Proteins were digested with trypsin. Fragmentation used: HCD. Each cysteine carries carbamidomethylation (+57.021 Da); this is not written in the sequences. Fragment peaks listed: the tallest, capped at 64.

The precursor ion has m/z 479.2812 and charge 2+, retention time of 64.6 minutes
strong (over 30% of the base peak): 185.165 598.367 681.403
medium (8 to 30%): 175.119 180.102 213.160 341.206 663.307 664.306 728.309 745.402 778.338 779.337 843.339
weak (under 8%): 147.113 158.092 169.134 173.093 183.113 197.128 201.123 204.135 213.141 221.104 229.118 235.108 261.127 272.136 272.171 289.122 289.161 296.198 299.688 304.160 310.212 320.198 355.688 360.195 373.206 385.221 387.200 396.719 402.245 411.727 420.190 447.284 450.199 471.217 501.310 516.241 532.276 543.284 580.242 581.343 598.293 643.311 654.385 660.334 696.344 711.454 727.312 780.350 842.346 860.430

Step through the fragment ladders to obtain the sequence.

For precursor m/z 479.2812 and charge 2+: neutral mass 956.548 Da.

y-ion series, C-terminus onward, starting at 19.018 (water plus a proton):
y1 175.119: +156.101 = R
y2 289.161: +114.042 = N
y3 402.245: +113.084 = L/I
y4 501.310: +99.065 = V
y5 598.367: +97.057 = P
y6 745.402: +147.035 = M(+15.99)
End of the y ladder to MH+: 212.15 = a gap, perhaps L/I + V

We read the b series from the N-terminus, starting from a proton (1.007):
b2 213.160: +212.153 = a gap, perhaps L/I + V
b3 360.195: +147.035 = M(+15.99)

These singly charged ions give only part of the sequence: [212.153]M(+15.99)PVLNR. L stands for leucine or isoleucine, which have the same mass.

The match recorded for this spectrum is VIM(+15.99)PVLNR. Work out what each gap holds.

- VI: calculated 212.152, observed 212.153
Peptide mass: 956.548 Da (calculated).

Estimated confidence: 99%
Peak identities: 175.119 -> y1, 289.161 -> y2, 402.245 -> y3, 501.310 -> y4, 598.367 -> y5, 299.688 -> y5++, 745.402 -> y6, 373.206 -> y6++, 213.160 -> b2, 360.195 -> b3, 158.092 -> y1-NH3, 272.136 -> y2-NH3, 385.221 -> y3-NH3, 581.343 -> y5-NH3, 681.403 -> y6-CH4SO, 341.206 -> y6-CH4SO++, 296.198 -> b3-CH4SO, 185.165 -> a2, 447.284 -> precursor-CH4SO++, 169.134 -> internal PV-CO, 197.128 -> internal PV, 261.127 -> internal IM(+15.99), 310.212 -> internal PVL